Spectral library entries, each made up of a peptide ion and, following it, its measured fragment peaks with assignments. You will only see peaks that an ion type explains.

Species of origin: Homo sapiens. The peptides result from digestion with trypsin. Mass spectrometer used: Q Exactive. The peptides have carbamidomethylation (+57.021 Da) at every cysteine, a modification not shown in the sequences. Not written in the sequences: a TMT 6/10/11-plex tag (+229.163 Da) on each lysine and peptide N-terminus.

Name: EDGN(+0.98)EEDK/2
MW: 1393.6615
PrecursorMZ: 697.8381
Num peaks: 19
230.1696 999 cleaved tag
284.0872 52 internal-GN(+0.98)E-H2O
302.0975 60 internal-GN(+0.98)E
331.2169 353 a1
359.2118 766 b1
376.2747 410 y1
474.2386 367 b2
491.3010 88 y2
531.2603 42 b3
602.3341 40 y3-H2O
620.3431 65 y3
646.2862 278 b4
747.3327 44 a5
749.3851 141 y4
775.3271 75 b5
904.3706 67 b6
921.4341 123 y6
1019.3982 142 b7
1036.4604 54 y7
Reliability: 99%

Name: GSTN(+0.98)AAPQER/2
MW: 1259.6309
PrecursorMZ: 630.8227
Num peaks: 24
112.0863 71 imm R-NH3
158.0919 152 y1-NH3
175.1185 675 y1
226.1178 358 internal-PQ
230.1694 344 cleaved tag
259.1956 40 a1
287.1339 64 y2-NH3
287.1911 96 b1
346.2269 62 a2
355.1597 136 internal-PQE
374.2233 76 b2
447.2751 49 a3
475.2706 109 b3
512.2457 280 y4-NH3
529.2715 160 y4
590.2968 776 b4
600.3076 77 y5
661.3329 365 b5
671.3448 999 y6
704.3777 133 a6
732.3707 291 b6
769.3456 39 y7-NH3
786.3710 96 y7
957.4789 35 b8
Reliability: 99%

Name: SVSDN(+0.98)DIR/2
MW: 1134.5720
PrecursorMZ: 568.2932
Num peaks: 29
112.0864 26 imm R-NH3
157.1079 22 y1-H2O
158.0922 99 y1-NH3
175.1187 455 y1
201.1228 58 internal-DI-CO
203.0656 21 internal-SD
229.1179 14 internal-DI
230.1698 183 cleaved tag
231.0602 14 internal-DN(+0.98)
270.1924 12 y2-H2O
271.1759 109 y2-NH3
288.2024 999 y2
317.2016 171 b1
386.2028 22 y3-NH3
388.2749 77 a2
403.2295 122 y3
416.2701 91 b2
475.3069 13 a3
485.2921 10 b3-H2O
501.2298 13 y4-NH3
503.3022 53 b3
518.2560 73 y4
600.3186 19 b4-H2O
618.3285 213 b4
720.3159 10 y6
733.3553 105 b5
819.3871 11 y7
830.3729 10 b6-H2O
848.3807 183 b6
Reliability: 99%

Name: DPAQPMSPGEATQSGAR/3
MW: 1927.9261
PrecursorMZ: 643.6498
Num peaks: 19
112.0867 112 imm R-NH3
158.0921 208 y1-NH3
175.1187 834 y1
230.1698 999 cleaved tag
284.1233 135 internal-PGE
316.1317 85 internal-PMS
345.1964 625 b1
355.1603 168 internal-PGEA
390.2078 80 y4
442.2491 268 b2
485.2910 275 a3
513.2861 518 b3
613.3488 221 a4
619.3153 115 y6
641.3441 843 b4
690.3513 217 y7
876.4145 259 y9
973.4668 351 y10
1060.4985 181 y11
Reliability: 99%

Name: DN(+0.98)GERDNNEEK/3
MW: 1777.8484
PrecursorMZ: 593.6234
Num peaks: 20
112.0866 114 imm R-NH3
230.1697 999 cleaved tag
345.1964 459 b1
376.2749 445 y1
458.1988 66 internal-N(+0.98)GER
459.2118 81 b6(2+)
460.2238 701 b2
487.3078 60 y2-H2O
505.3167 202 y2
517.2446 155 b3
616.3521 82 y3-H2O
618.2939 91 a4
634.3587 141 y3
646.2866 176 b4
660.3222 243 y9(2+)
660.8234 273 y9(2+) 13C
717.8346 113 y10(2+)
718.3378 181 y10(2+) 13C
748.4039 77 y4
862.4462 59 y5
Reliability: 99%

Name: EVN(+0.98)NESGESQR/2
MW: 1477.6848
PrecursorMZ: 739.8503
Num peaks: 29
112.0865 147 imm R-NH3
158.0922 209 y1-NH3
175.1188 999 y1
187.0712 84 internal-GE
216.0976 145 internal-SQ
230.1699 825 cleaved tag
286.1504 183 y2-NH3
303.1766 70 y2
331.2174 492 a1
359.2125 846 b1
373.1823 86 y3-NH3
390.2090 313 y3
430.2858 161 a2
458.2807 326 b2
573.3078 858 b3
663.3044 318 y6
687.3505 376 b4
788.3943 70 a5
792.3461 265 y7
816.3925 145 b5
888.3814 75 y8-H2O
889.3666 157 y8-NH3
906.3888 833 y8
960.4498 104 b7
1003.4019 69 y9-H2O
1004.3911 84 y9-NH3
1021.4185 291 y9
1089.4916 92 b8
1120.4874 172 y10
Reliability: 99%